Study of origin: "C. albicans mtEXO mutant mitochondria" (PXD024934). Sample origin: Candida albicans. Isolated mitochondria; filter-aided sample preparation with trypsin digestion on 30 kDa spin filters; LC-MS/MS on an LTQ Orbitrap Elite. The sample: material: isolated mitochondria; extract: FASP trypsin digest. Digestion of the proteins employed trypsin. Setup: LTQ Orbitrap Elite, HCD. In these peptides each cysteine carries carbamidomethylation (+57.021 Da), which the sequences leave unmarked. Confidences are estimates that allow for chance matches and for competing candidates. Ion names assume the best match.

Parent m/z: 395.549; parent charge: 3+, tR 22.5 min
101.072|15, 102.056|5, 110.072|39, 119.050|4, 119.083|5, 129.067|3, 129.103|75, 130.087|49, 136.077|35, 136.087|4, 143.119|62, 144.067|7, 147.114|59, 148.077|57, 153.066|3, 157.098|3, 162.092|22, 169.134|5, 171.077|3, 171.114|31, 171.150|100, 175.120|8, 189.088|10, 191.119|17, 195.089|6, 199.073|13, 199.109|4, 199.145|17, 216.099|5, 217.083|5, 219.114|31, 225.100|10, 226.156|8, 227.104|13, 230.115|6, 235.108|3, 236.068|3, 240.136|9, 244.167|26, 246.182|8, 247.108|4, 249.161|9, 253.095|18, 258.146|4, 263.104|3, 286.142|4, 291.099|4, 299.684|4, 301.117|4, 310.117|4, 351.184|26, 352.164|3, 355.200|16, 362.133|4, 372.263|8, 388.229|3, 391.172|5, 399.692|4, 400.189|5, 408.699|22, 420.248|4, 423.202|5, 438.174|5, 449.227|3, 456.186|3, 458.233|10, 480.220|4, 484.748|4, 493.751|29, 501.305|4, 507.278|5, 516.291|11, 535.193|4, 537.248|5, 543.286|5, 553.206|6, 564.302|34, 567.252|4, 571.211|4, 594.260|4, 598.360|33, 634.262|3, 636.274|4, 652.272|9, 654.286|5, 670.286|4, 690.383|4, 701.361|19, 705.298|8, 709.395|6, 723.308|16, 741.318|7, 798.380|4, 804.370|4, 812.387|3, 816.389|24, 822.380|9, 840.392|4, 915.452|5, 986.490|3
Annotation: 171.150 -> a2 | 129.103 -> y1-H2O | 147.114 -> y1 | 130.087 -> y1-NH3 | 110.072 -> immonium H | 564.302 -> y6 | 493.751 -> y10^2+ | 351.184 -> y7^2+ | 816.389 -> y8 | 408.699 -> y8^2+ | 701.361 -> y7 | 199.145 -> b2 | 458.233 -> y9^2+ | 246.182 -> y2 | 507.278 -> y5 | 423.202 -> int AVDH | 915.452 -> y9 | 543.286 -> y11^2+ | 400.189 -> y8-NH3^2+ | 420.248 -> y4 | 399.692 -> y8-H2O^2+ | 798.380 -> y8-H2O | 286.142 -> int AVD | 310.117 -> int DHG | 484.748 -> y10-H2O^2+ | 449.227 -> y9-H2O^2+ | 986.490 -> y10 | 352.164 -> int VDH
Best hit: VVAVDHGSSSVK
Posterior probability: 99%
Modifications: none | Chemical formula: C50H85N15O18 | Theoretical neutral mass: 1183.6197 Da | Explained intensity: 45% | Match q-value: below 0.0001 | Protein match: Pyrimidine-specific carbamoyl phosphate synthase-aspartate carbamoyl transferase (URA2, A0A1D8PTD1) | Location: 1980-1991 | Taxon: Candida albicans | Observed mass: 1183.625 Da | Order not fixed by the main ion series: none